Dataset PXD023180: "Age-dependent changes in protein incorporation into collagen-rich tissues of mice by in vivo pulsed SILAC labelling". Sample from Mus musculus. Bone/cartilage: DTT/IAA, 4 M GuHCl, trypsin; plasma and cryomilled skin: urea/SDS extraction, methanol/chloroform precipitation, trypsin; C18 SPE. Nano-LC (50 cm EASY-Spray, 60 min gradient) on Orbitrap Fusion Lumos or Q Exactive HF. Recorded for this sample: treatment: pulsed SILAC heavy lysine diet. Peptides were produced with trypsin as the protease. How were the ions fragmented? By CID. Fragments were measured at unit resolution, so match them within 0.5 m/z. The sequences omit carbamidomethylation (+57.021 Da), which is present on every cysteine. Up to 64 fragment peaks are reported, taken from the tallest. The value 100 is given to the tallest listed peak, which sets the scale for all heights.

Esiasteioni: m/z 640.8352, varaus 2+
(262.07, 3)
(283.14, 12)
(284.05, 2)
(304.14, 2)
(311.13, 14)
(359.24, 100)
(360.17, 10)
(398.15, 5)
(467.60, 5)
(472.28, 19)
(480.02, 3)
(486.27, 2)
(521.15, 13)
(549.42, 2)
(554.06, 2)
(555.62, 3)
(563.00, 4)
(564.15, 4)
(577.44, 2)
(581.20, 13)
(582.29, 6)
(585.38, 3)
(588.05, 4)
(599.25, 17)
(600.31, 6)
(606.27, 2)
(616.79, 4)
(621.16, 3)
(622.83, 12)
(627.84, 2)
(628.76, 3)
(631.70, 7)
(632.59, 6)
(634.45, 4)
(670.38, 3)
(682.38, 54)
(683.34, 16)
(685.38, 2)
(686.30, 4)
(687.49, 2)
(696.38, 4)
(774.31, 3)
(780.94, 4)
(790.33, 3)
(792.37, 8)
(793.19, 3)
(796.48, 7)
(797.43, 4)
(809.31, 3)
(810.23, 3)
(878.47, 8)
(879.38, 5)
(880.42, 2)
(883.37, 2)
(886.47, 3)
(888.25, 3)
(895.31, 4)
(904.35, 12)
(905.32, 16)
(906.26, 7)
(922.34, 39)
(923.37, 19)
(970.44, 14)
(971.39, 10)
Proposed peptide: YFSSNPIIPSR
Confidence in the match: very high, 99%
Other candidates: none in contention
PTMs: none; Intensity explained: 69%; Organism: Mus musculus; Neutral mass: 1279.656 Da; Residues the ladder does not order: Y1-F2, S10-R11
Assigned peaks: 262.07 = y2, 283.14 = a2, 311.13 = b2, 359.24 = y3, 360.17 = y3 M+1, 398.15 = b3, 472.28 = y4, 581.20 = b5-H2O, 585.38 = y5, 599.25 = b5, 600.31 = b5 M+1, 682.38 = y6, 683.34 = y6 M+1, 696.38 = b6, 792.37 = b7-NH3, 793.19 = b7-NH3 M+1, 796.48 = y7, 797.43 = y7 M+1, 809.31 = b7, 904.35 = b8-H2O, 922.34 = b8, 923.37 = b8 M+1, 970.44 = y9, 971.39 = y9 M+1